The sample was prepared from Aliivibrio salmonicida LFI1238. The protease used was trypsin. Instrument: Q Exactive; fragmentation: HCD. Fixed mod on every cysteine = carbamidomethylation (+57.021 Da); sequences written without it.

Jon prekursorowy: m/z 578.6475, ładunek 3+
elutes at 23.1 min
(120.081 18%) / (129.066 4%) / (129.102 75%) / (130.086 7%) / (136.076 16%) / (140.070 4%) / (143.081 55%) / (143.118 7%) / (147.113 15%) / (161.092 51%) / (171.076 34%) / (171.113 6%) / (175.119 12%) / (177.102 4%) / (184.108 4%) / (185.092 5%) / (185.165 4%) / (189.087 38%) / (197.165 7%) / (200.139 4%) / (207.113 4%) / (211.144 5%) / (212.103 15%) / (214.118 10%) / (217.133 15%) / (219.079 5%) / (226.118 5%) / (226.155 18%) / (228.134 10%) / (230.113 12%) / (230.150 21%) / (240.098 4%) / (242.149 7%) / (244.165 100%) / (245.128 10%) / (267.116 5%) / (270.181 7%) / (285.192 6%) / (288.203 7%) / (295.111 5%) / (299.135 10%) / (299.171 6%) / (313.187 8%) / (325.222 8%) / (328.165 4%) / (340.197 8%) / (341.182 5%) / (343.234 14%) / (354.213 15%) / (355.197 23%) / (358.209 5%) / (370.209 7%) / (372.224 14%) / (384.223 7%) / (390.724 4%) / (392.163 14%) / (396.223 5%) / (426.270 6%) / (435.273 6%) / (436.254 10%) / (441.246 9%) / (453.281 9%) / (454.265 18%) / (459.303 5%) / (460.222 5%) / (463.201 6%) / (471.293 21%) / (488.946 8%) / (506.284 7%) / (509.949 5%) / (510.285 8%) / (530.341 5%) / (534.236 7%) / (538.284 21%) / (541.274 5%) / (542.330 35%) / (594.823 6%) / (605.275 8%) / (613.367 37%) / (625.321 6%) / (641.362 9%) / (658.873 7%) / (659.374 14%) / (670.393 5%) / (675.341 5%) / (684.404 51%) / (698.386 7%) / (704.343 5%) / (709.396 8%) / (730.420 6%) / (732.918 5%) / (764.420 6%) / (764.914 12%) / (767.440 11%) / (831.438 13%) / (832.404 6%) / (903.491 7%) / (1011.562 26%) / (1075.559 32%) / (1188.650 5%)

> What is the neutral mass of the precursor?
1732.921 Da; that is (m/z − 1.00728) times 3.

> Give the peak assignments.
imm. F 120.08
y1-H2O 129.10
y1-NH3 130.09
int AA 143.08
int AV-CO 143.12
y1 147.11
a2 161.09
b2-H2O 171.08
int AV 171.11
b2 189.09
int VQ-CO 200.14
int LP 211.14
int TQ-H2O 212.10
int AAA 214.12
int PF-CO 217.13
int M[+15.9949]A 219.08
int QP 226.12
y2-H2O 226.16
int VQ 228.13
int TQ 230.11
int TK 230.15
int AAV 242.15
y2 244.17
int PF 245.13
int FM[+15.9949]-CO 267.12
int FM[+15.9949] 295.11
b3-H2O 299.14
int AVQ 299.17
int AAAV 313.19
int TKL-H2O 325.22
int QTK-H2O 340.20
int TKL 343.23
y3-H2O 354.21
y3-NH3 355.20
int QTK 358.21
int AAVQ 370.21
y3 372.22
int PFM[+15.9949] 392.16
int AVQP 396.22
y4-H2O 453.28
y4-NH3 454.27
int PFM[+15.9949]A 463.20
y4 471.29
y10-CH4SO^2 506.28
int PFM[+15.9949]AA 534.24
y10^2 538.28
y5 542.33
y11^2 594.82
int PFM[+15.9949]AAA 605.28
y6 613.37
b6-H2O 641.36
y12^2 658.87
b6 659.37
y7 684.40
y13^2 709.40
y14-H2O^2 764.42
y14-NH3^2 764.91
y8-CH4SO 767.44
y8 831.44
b8 903.49
y10-CH4SO 1011.56
y10 1075.56
y11 1188.65

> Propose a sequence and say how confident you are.
STQTKLPFM[+15.9949]AAAVQPK
Conf.: 0.99
Competing matches: none in contention